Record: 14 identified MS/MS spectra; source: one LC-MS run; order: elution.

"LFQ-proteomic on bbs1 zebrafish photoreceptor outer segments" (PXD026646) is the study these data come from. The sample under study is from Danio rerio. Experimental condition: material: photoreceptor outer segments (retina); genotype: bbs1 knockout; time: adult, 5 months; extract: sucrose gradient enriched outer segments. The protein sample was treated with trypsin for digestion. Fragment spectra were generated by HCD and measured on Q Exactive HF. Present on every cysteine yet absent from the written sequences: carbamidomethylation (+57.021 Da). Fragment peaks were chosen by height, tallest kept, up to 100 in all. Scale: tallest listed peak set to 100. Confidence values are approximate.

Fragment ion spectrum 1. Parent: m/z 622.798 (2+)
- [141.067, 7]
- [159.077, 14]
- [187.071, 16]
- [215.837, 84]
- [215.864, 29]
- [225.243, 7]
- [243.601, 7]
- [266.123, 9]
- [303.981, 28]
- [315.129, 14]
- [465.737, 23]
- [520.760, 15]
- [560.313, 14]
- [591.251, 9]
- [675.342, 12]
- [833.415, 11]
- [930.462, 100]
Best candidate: GEQPSADSGAGIR, 90%
Modifications: none; Neutral mass: 1243.581 Da; Order not fixed by the main ion series: G1-E2, S5-A6, S8-R13
Identified fragments: 560.313 (y6); 675.342 (y7 +D); 833.415 (y9 +SA); 930.462 (y10 +P); 465.737 (y10++); 187.071 (b2 +GE); 315.129 (b3 +Q); 520.760 (y11-H2O++); 159.077 (a2)

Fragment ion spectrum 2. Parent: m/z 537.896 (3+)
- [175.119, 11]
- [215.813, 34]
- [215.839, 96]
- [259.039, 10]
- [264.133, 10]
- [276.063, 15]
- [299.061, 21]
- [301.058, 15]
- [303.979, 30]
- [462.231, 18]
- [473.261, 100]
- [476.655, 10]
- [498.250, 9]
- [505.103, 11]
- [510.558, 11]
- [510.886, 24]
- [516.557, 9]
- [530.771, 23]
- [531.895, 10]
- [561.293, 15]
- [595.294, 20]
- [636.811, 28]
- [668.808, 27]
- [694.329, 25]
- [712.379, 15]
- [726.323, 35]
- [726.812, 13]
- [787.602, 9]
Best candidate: CDM[+15.9949]EDERVVASER, 99%
Modifications: oxidation on M3; Neutral mass: 1610.666 Da; Order not fixed by the main ion series: E6-R7, A10-E12
Identified fragments: 175.119 (y1 +R); 462.231 (y4 +ASE); 561.293 (y5 +V); 473.261 (y8++ +ERV); 530.771 (y9++ +D); 595.294 (y10++ +E); 668.808 (y11++ +M[+15.9949]); 726.323 (y12++ +D); 276.063 (b2 +CD); 476.655 (b7++); 636.811 (y11-CH4SO++); 694.329 (y12-CH4SO++); 531.895 (p-H2O+++)

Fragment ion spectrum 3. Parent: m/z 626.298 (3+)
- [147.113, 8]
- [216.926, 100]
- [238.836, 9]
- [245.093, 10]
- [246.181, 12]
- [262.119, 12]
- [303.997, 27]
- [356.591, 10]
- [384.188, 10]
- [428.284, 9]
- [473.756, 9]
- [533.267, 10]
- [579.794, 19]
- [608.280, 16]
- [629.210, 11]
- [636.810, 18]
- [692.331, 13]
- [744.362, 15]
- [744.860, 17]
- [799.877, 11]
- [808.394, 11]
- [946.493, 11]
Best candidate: FNQSQNPDGDGSRVEVK, 90%
Modifications: none; Neutral mass: 1875.872 Da; Order not fixed by the main ion series: F1-N2, S4-Q5, P7-D8, G9-E15
Identified fragments: 147.113 (y1 +K); 246.181 (y2 +V); 946.493 (y9); 473.756 (y9++); 579.794 (y11++ +PD); 636.810 (y12++ +N); 744.362 (y14++ +SQ); 808.394 (y15++ +Q); 262.119 (b2 +FN); 692.331 (y13-NH3++); 799.877 (y15-NH3++); 245.093 (b2-NH3); 744.860 (y14++ iso1)

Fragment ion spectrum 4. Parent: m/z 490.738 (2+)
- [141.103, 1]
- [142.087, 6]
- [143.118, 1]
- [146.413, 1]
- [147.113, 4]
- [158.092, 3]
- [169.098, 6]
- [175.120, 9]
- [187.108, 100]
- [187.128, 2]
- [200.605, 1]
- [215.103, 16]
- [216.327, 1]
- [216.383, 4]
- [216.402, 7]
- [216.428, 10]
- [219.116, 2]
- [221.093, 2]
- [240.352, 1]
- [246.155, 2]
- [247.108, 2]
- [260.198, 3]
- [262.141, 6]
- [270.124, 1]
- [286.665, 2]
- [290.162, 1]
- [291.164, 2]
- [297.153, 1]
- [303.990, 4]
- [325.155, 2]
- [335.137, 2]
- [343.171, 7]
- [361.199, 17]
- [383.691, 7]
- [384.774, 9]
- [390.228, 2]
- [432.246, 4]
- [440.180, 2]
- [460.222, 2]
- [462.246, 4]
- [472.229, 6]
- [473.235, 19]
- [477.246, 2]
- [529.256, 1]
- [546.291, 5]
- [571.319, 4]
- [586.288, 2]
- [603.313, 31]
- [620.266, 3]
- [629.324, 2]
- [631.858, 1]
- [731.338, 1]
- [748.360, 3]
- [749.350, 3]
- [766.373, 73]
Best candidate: DVYGNGLDK, 99%
Modifications: none; Neutral mass: 979.461 Da; Order not fixed by the main ion series: D1-V2, G6-L7
Identified fragments: 147.113 (y1 +K); 262.141 (y2 +D); 432.246 (y4 +GL); 546.291 (y5 +N); 603.313 (y6 +G); 766.373 (y7 +Y); 383.691 (y7++); 215.103 (b2 +DV); 586.288 (y6-NH3); 748.360 (y7-H2O); 749.350 (y7-NH3); 187.108 (a2); 221.093 (internal-YG); 335.137 (internal-YGN)

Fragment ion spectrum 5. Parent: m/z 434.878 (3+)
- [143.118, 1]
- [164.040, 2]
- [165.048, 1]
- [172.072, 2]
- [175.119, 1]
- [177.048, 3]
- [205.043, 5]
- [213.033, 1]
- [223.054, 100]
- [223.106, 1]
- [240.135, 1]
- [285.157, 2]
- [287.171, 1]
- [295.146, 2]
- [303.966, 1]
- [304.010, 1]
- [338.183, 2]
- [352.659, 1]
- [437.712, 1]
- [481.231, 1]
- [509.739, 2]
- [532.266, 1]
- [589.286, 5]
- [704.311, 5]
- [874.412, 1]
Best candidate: NGLGSGLDGGHYR, 99%
Modifications: none; Neutral mass: 1301.612 Da; Order not fixed by the main ion series: N1-G2, G6-L7, G10-H11
Identified fragments: 175.119 (y1 +R); 338.183 (y2 +Y); 532.266 (y4 +GH); 589.286 (y5 +G); 295.146 (y5++); 704.311 (y6 +D); 352.659 (y6++); 874.412 (y8 +GL); 437.712 (y8++); 481.231 (y9++ +S); 509.739 (y10++ +G); 172.072 (b2 +NG); 285.157 (b3 +L)

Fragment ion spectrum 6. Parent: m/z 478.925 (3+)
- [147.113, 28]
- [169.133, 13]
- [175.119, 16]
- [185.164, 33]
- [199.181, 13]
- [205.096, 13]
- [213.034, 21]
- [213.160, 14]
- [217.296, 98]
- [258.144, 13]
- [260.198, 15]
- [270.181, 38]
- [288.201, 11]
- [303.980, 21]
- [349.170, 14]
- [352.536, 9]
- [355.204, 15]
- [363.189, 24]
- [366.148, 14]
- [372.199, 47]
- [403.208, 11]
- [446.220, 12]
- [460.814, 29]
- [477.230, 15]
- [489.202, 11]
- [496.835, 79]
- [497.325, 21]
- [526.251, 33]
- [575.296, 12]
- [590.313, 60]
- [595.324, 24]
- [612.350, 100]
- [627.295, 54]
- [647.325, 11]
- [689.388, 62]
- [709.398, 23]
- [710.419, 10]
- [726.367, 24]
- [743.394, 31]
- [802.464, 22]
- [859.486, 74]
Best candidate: RILNDPVTYSEK, 99%
Modifications: none; Neutral mass: 1433.753 Da; Order not fixed by the main ion series: R1-N4, S10-E11
Identified fragments: 147.113 (y1 +K); 363.189 (y3 +SE); 526.251 (y4 +Y); 627.295 (y5 +T); 726.367 (y6 +V); 497.325 (b4); 612.350 (b5 +D); 709.398 (b6 +P); 355.204 (b6++); 258.144 (y2-H2O); 403.208 (y7-H2O++); 595.324 (b5-NH3)

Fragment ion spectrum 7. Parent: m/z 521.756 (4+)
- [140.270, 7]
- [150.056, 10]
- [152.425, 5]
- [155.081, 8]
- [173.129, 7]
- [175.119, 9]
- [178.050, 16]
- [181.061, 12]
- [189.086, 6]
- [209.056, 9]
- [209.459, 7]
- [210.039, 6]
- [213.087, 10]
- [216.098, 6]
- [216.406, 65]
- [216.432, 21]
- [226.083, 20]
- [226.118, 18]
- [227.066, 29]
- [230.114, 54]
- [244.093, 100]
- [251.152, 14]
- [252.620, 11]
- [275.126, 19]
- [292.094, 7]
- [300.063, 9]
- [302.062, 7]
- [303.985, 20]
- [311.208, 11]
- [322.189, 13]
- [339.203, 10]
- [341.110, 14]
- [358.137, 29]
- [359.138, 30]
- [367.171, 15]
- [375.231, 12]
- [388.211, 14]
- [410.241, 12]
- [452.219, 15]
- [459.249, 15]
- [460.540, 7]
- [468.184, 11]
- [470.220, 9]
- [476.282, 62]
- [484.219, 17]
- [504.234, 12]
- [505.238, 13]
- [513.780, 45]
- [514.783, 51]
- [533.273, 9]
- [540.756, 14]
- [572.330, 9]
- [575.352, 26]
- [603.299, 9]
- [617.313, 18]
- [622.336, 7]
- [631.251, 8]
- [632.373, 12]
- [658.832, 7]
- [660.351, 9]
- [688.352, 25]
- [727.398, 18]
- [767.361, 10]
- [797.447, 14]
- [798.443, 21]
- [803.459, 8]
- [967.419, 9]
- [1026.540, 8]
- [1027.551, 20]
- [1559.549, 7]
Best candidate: LHEDHTAYLANDEVTTVR, 90%
Modifications: none; Neutral mass: 2082.995 Da; Order not fixed by the main ion series: L1-H2, E3-T6, A7-Y8, A10-E13, T16-V17
Identified fragments: 175.119 (y1 +R); 375.231 (y3 +TV); 476.282 (y4 +T); 575.352 (y5 +V); 251.152 (b2 +LH); 367.171 (b6++); 967.419 (b8 +AY); 484.219 (b8++); 540.756 (b9++ +L); 459.249 (y4-NH3)

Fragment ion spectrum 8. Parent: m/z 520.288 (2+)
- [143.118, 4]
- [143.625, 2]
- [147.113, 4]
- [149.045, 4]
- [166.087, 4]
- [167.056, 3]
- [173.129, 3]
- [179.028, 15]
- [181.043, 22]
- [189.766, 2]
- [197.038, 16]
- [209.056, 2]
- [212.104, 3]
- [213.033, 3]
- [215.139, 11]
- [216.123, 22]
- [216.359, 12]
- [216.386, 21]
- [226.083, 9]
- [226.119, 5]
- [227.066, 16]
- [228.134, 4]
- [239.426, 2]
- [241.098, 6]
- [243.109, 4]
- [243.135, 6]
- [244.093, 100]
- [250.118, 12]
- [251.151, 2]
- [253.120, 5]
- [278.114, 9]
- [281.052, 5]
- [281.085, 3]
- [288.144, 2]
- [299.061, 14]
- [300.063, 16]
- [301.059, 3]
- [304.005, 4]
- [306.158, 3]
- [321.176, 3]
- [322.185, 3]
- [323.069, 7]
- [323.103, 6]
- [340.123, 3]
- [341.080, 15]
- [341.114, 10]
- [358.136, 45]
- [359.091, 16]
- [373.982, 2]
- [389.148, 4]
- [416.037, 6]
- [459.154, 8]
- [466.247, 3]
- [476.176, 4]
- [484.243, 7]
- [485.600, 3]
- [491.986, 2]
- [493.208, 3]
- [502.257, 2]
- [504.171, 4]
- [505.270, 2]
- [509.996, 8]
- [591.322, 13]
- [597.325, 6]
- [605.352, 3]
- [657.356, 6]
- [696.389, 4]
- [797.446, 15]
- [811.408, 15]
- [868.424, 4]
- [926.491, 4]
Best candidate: LETVLYSSK, 90%
Modifications: none; Neutral mass: 1038.561 Da; Order not fixed by the main ion series: none
Identified fragments: 147.113 (y1 +K); 321.176 (y3 +SS); 484.243 (y4 +Y); 597.325 (y5 +L); 696.389 (y6 +V); 797.446 (y7 +T); 926.491 (y8 +E); 243.135 (b2 +LE); 215.139 (a2)

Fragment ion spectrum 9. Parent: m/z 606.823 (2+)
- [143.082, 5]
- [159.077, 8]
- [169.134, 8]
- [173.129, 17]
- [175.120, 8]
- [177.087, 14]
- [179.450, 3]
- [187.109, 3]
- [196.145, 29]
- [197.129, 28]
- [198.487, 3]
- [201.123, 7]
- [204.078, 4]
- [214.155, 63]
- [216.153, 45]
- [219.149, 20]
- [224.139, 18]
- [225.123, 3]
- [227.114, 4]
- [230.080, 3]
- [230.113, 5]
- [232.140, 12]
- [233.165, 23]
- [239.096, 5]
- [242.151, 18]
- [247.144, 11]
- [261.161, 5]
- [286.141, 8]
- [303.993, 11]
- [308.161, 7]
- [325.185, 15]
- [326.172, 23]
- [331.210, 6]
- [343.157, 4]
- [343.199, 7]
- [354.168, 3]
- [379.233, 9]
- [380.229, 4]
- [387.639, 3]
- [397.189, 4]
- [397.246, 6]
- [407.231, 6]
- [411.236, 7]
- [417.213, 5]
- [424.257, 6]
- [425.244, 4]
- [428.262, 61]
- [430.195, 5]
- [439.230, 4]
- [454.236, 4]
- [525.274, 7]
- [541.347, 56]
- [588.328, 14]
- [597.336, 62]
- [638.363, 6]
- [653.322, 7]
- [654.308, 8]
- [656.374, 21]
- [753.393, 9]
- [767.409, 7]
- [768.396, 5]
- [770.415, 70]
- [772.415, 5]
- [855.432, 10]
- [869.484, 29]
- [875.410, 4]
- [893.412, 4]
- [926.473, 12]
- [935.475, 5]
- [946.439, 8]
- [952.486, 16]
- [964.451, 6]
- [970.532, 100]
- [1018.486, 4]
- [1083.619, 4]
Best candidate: FIGQELAVQHA, 90%
Modifications: none; Neutral mass: 1211.631 Da; Order not fixed by the main ion series: F1-I2, G3-Q4, V8-Q9, H10-A11
Identified fragments: 227.114 (y2 +HA); 454.236 (y4 +VQ); 525.274 (y5 +A); 638.363 (y6 +L); 767.409 (y7 +E); 952.486 (y9 +GQ); 261.161 (b2 +FI); 439.230 (y8-H2O++); 935.475 (y9-NH3); 233.165 (a2)

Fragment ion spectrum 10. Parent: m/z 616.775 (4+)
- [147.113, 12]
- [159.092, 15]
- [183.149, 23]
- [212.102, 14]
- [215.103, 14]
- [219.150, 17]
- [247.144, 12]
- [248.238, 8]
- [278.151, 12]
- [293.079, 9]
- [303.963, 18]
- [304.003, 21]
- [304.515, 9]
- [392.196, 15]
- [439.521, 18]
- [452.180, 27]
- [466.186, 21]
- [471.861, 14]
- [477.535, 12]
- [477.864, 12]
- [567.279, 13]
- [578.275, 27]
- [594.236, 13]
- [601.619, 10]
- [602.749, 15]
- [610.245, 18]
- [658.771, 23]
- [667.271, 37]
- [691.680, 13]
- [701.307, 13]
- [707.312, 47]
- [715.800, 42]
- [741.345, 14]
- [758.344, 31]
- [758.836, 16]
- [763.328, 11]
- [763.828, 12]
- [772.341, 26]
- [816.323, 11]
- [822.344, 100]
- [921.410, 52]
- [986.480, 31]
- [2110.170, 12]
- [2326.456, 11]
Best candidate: NPDFHGFHHDEPIVDEWNMK, 99%
Modifications: none; Neutral mass: 2463.071 Da; Order not fixed by the main ion series: N1-P2, D3-D10
Identified fragments: 147.113 (y1 +K); 278.151 (y2 +M); 392.196 (y3 +N); 578.275 (y4 +W); 707.312 (y5 +E); 822.344 (y6 +D); 921.410 (y7 +V); 212.102 (b2 +NP); 602.749 (b10++); 667.271 (b11++ +E); 715.800 (b12++ +P); 477.535 (b12+++); 772.341 (b13++ +I); 594.236 (b5-NH3); 763.328 (b13-H2O++); 763.828 (b13-NH3++); 215.103 (internal-VD); 701.307 (internal-PDFHGF); 159.092 (W immonium)

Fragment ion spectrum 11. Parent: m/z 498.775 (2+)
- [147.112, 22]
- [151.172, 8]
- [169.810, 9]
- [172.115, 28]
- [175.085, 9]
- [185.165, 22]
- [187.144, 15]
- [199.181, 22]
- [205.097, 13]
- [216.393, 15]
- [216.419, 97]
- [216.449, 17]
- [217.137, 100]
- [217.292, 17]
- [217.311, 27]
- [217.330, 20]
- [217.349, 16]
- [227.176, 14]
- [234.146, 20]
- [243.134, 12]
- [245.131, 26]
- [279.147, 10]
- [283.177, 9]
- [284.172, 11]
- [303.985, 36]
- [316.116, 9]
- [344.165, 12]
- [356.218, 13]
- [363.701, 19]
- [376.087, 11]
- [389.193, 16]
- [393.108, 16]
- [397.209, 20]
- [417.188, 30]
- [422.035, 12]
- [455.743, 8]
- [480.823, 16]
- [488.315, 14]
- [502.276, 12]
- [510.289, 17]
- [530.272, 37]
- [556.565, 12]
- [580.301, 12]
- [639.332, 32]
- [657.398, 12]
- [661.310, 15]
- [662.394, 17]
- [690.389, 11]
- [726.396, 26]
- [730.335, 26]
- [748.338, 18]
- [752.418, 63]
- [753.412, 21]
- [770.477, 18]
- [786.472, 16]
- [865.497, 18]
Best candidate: MLLELYSK, 99%
Modifications: none; Neutral mass: 995.535 Da; Order not fixed by the main ion series: none
Identified fragments: 147.112 (y1 +K); 234.146 (y2 +S); 397.209 (y3 +Y); 510.289 (y4 +L); 639.332 (y5 +E); 752.418 (y6 +L); 865.497 (y7 +L); 245.131 (b2 +ML); 217.137 (a2); 356.218 (internal-LLE)

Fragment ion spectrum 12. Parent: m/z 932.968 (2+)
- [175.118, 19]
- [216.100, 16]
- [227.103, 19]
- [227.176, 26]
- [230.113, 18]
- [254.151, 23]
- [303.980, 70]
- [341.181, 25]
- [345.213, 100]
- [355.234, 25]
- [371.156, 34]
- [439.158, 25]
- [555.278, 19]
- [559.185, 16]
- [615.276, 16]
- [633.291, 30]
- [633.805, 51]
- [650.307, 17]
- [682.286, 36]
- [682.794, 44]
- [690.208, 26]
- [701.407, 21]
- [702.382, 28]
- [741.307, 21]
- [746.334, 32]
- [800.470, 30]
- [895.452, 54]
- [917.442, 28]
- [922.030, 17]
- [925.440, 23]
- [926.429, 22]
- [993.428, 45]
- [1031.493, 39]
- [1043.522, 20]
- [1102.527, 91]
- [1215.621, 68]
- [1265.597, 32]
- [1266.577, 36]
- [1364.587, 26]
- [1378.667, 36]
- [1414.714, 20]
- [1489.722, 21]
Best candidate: ASLSQYLANSQDELPTK, 90%
Modifications: none; Neutral mass: 1863.921 Da; Order not fixed by the main ion series: A1-Q5, S10-L14, P15-K17
Identified fragments: 345.213 (y3 +PTK); 917.442 (y8); 1031.493 (y9 +N); 1102.527 (y10 +A); 1215.621 (y11 +L); 1378.667 (y12 +Y); 650.307 (b6); 1489.722 (y13-NH3); 254.151 (b3-H2O); 341.181 (b4-H2O); 633.291 (b6-NH3)

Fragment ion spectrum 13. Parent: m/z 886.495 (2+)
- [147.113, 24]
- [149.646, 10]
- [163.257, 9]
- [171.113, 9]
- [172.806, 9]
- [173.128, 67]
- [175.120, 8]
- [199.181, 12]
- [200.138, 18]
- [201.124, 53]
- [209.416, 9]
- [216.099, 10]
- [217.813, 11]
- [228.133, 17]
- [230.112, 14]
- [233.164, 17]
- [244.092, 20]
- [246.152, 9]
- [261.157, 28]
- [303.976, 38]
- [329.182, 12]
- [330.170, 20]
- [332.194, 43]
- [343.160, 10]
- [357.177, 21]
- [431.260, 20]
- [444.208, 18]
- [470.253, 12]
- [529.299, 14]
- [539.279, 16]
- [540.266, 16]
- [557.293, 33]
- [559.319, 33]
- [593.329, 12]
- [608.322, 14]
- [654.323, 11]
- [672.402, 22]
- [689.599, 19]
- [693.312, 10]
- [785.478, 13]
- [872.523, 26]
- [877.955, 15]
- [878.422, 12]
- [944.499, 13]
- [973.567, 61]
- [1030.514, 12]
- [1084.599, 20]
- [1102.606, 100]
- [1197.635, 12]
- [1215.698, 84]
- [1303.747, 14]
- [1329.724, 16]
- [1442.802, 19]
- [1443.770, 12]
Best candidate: TVENLLETSLIQVANK, 99%
Modifications: none; Neutral mass: 1770.975 Da; Order not fixed by the main ion series: T1-V2
Identified fragments: 147.113 (y1 +K); 261.157 (y2 +N); 332.194 (y3 +A); 431.260 (y4 +V); 559.319 (y5 +Q); 672.402 (y6 +I); 785.478 (y7 +L); 872.523 (y8 +S); 973.567 (y9 +T); 1102.606 (y10 +E); 1215.698 (y11 +L); 1442.802 (y13 +NL); 201.124 (b2 +TV); 330.170 (b3 +E); 444.208 (b4 +N); 557.293 (b5 +L); 1084.599 (y10-H2O); 539.279 (b5-H2O); 540.266 (b5-NH3); 173.128 (a2); 529.299 (a5); 171.113 (internal-VA); 200.138 (internal-NL-CO); 216.099 (internal-EN-CO); 228.133 (internal-NL); 244.092 (internal-EN); 343.160 (internal-VEN); 357.177 (internal-ENL)

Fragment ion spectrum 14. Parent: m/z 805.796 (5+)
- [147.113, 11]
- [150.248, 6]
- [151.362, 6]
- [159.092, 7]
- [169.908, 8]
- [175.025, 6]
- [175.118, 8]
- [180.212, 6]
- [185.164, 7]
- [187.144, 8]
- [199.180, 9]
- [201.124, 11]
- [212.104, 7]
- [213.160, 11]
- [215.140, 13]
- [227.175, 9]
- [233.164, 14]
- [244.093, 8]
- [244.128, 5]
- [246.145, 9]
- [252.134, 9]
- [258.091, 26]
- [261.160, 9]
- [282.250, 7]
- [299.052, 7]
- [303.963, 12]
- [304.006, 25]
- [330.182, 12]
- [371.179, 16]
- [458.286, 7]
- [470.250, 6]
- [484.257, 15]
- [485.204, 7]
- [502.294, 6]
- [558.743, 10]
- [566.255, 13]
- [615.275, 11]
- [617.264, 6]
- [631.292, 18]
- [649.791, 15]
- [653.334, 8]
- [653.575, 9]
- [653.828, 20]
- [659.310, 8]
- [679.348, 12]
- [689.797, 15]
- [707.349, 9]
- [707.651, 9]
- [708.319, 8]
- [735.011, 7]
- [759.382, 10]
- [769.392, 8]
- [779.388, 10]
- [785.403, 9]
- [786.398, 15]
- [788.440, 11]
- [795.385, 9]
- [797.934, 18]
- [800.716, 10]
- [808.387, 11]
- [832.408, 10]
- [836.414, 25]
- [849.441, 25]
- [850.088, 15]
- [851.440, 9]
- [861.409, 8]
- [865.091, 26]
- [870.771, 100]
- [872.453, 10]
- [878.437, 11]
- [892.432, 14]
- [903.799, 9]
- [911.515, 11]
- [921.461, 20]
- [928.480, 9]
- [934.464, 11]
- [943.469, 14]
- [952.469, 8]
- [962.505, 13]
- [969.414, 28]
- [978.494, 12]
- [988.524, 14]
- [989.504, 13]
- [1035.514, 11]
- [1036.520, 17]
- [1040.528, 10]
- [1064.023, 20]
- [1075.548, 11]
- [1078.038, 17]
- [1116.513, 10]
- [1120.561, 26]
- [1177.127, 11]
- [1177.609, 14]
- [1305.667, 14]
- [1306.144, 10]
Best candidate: GM[+15.9949]HGVNEEVFLSVPCILGNNGLTDVVHM[+15.9949]TLKPEEEK, 90%
Modifications: oxidation on M2 and oxidation on M28; Neutral mass: 4023.944 Da; Order not fixed by the main ion series: G1-V9, P14-C15, G21-L22, T23-H27, M28-L30, P32-E35
Identified fragments: 147.113 (y1 +K); 631.292 (y5); 759.382 (y6 +K); 1120.561 (y9 +M[+15.9949]TL); 836.414 (y14++); 921.461 (y16++ +GL); 978.494 (y17++ +N); 1035.514 (y18++ +N); 1064.023 (y19++ +G); 1177.127 (y21++ +IL); 1305.667 (y23++ +PC); 870.771 (y23+++); 903.799 (y24+++ +V); 969.414 (b9); 485.204 (b9++); 558.743 (b10++ +F); 615.275 (b11++ +L); 649.791 (b12-H2O++); 484.257 (internal-PCIL)